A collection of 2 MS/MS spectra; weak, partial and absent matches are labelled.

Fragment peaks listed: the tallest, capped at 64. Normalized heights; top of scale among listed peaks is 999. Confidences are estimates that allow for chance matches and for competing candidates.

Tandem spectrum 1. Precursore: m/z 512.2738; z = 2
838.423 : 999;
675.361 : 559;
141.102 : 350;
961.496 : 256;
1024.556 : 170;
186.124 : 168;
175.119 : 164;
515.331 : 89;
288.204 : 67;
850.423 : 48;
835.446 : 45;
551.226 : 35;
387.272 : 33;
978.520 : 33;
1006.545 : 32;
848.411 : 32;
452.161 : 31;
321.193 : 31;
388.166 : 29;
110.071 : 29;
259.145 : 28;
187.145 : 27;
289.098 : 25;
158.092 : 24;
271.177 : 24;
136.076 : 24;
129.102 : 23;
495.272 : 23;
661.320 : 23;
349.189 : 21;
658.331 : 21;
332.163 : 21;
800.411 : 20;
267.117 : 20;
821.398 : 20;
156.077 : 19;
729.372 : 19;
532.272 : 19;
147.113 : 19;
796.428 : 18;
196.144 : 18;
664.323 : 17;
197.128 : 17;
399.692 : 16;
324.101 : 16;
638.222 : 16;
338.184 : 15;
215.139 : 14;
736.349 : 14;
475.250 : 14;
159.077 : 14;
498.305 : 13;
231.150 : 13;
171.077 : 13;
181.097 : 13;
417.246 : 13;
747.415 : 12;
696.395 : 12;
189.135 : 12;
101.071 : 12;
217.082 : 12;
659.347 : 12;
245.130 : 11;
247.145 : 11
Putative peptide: (cam)-KYC(cam)QVIR
Est. probability: 80%
Not ruled out: K(cam)YC(cam)QVIR (5%)
The peaks do not settle the modification site.
Protein: Large ribosomal subunit protein uL3 (Rpl3, P27659)
Identified fragments for the first candidate:
838.423 : 999 y6;
675.361 : 559 y5;
141.102 : 350 n/a;
961.496 : 256 n/a;
1024.556 : 170 n/a;
186.124 : 168 b1;
175.119 : 164 y1;
515.331 : 89 y4;
288.204 : 67 y2;
850.423 : 48 n/a;
835.446 : 45 n/a;
551.226 : 35 int YC(cam)QV;
387.272 : 33 y3;
978.520 : 33 n/a;
1006.545 : 32 n/a;
848.411 : 32 n/a;
452.161 : 31 int YC(cam)Q;
321.193 : 31 a2;
388.166 : 29 int C(cam)QV;
110.071 : 29 n/a;
259.145 : 28 n/a;
187.145 : 27 n/a;
289.098 : 25 int C(cam)Q;
158.092 : 24 y1-NH3;
271.177 : 24 y2-NH3;
136.076 : 24 imm. Y;
129.102 : 23 n/a;
495.272 : 23 n/a;
661.320 : 23 n/a;
349.189 : 21 b2;
658.331 : 21 y5-NH3;
332.163 : 21 b2-NH3;
800.411 : 20 n/a;
267.117 : 20 n/a;
821.398 : 20 y6-NH3;
156.077 : 19 n/a;
729.372 : 19 n/a;
532.272 : 19 n/a;
147.113 : 19 n/a;
796.428 : 18 n/a;
196.144 : 18 n/a;
664.323 : 17 n/a;
197.128 : 17 n/a;
399.692 : 16 n/a;
324.101 : 16 int YC(cam);
638.222 : 16 n/a;
338.184 : 15 y5²⁺;
215.139 : 14 n/a;
736.349 : 14 b5;
475.250 : 14 n/a;
159.077 : 14 n/a;
498.305 : 13 y4-NH3;
231.150 : 13 n/a;
171.077 : 13 n/a;
181.097 : 13 n/a;
417.246 : 13 n/a;
747.415 : 12 n/a;
696.395 : 12 n/a;
189.135 : 12 n/a;
101.071 : 12 imm. Q;
217.082 : 12 n/a;
659.347 : 12 n/a;
245.130 : 11 n/a;
247.145 : 11 n/a

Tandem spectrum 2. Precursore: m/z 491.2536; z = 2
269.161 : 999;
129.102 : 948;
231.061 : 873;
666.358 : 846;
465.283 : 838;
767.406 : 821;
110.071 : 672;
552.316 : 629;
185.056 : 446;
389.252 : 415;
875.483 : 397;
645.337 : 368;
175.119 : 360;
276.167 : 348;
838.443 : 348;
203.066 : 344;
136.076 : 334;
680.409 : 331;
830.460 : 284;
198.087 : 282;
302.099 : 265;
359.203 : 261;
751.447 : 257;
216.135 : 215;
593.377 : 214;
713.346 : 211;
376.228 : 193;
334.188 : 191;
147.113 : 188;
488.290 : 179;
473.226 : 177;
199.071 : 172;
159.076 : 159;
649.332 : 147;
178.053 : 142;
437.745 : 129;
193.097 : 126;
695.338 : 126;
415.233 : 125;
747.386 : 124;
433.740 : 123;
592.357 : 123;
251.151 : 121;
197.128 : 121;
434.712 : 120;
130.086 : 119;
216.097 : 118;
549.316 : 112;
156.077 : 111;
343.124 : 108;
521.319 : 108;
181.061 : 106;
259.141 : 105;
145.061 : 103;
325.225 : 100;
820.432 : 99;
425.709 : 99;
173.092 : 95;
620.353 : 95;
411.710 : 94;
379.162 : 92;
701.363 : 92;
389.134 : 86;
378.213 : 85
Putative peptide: DDASKPVHL
Est. probability: 99%
Not ruled out: none
Protein: Large ribosomal subunit protein uL3 (Rpl3, P27659)
Residues whose order the peaks leave open: P6-V7
Identified fragments:
269.161 : 999 y2;
129.102 : 948 n/a;
231.061 : 873 b2;
666.358 : 846 n/a;
465.283 : 838 y4;
767.406 : 821 n/a;
110.071 : 672 imm. H;
552.316 : 629 n/a;
185.056 : 446 n/a;
389.252 : 415 n/a;
875.483 : 397 n/a;
645.337 : 368 n/a;
175.119 : 360 n/a;
276.167 : 348 n/a;
838.443 : 348 n/a;
203.066 : 344 a2;
136.076 : 334 n/a;
680.409 : 331 y6;
830.460 : 284 n/a;
198.087 : 282 n/a;
302.099 : 265 b3;
359.203 : 261 n/a;
751.447 : 257 y7;
216.135 : 215 n/a;
593.377 : 214 y5;
713.346 : 211 b7;
376.228 : 193 y7²⁺;
334.188 : 191 int PVH;
147.113 : 188 n/a;
488.290 : 179 n/a;
473.226 : 177 n/a;
199.071 : 172 n/a;
159.076 : 159 n/a;
649.332 : 147 n/a;
178.053 : 142 n/a;
437.745 : 129 n/a;
193.097 : 126 n/a;
695.338 : 126 b7-H2O;
415.233 : 125 n/a;
747.386 : 124 n/a;
433.740 : 123 y8²⁺;
592.357 : 123 n/a;
251.151 : 121 y2-H2O;
197.128 : 121 n/a;
434.712 : 120 n/a;
130.086 : 119 n/a;
216.097 : 118 n/a;
549.316 : 112 n/a;
156.077 : 111 n/a;
343.124 : 108 n/a;
521.319 : 108 n/a;
181.061 : 106 n/a;
259.141 : 105 n/a;
145.061 : 103 n/a;
325.225 : 100 int KPV;
820.432 : 99 n/a;
425.709 : 99 b8²⁺;
173.092 : 95 n/a;
620.353 : 95 n/a;
411.710 : 94 n/a;
379.162 : 92 n/a;
701.363 : 92 n/a;
389.134 : 86 b4;
378.213 : 85 n/a

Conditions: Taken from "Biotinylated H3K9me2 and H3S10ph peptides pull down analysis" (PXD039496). The sample derives from Mus musculus. Mouse spermatogonial stem cells were differentiated in vitro for 48 h by co-culture with testicular somatic cells, and lysates were used for pull-down with biotinylated histone H3 peptides. Unmodified H3, H3K9me2 and H3S10ph peptide baits (three replicates each) were compared to identify modification-specific binding proteins. Proteolysis was carried out with trypsin. The instrument used was Orbitrap Fusion Lumos. The peak lists were processed by MaxQuant, which moves fragments of known charge to their 1+ m/z.